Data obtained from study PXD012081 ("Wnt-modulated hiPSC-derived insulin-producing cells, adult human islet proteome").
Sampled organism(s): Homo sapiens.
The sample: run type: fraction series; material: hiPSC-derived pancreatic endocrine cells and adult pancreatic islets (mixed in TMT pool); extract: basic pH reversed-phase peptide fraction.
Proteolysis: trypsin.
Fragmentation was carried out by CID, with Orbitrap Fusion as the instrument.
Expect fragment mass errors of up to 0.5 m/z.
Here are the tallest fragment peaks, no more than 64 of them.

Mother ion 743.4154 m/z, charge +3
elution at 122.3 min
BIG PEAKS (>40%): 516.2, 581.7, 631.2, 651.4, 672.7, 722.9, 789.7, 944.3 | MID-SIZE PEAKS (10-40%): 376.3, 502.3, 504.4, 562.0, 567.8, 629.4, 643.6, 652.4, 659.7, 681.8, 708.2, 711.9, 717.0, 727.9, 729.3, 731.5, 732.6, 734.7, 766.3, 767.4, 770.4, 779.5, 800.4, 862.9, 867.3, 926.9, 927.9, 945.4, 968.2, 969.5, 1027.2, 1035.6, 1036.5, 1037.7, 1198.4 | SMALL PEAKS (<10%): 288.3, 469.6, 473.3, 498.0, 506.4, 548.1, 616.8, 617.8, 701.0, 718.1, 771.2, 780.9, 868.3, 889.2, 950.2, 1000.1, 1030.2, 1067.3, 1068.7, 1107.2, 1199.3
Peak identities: 376.3 y1; 504.4 y2; 651.4 y3; 766.3 y4; 867.3 y5; 968.2 y6; 516.2 b7 2+; 581.7 b8 2+; 631.2 b9 2+; 681.8 b10 2+; 789.7 b12 2+; 862.9 b13 2+; 926.9 b14 2+; 722.9 b11-H2O 2+; 652.4 y3 M+1; 868.3 y5 M+1
First choice: (tmt)-RFGIQAQMVTTDFQK(tmt)
Confidence: secure
PTMs: a TMT 6/10/11-plex tag on the N-terminus and a TMT 6/10/11-plex tag on K15 | Elemental formula: C94[13C]8H164N24[15N]2O27S | Calculated monoisotopic mass: 2227.2189 Da | Explained intensity: 45% | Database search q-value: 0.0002 | Protein: Proteasome subunit beta type-3 (PSMB3, P49720) | Residues: 27-41 | Organism: Homo sapiens | Residues the ladder does not order: R1-Q7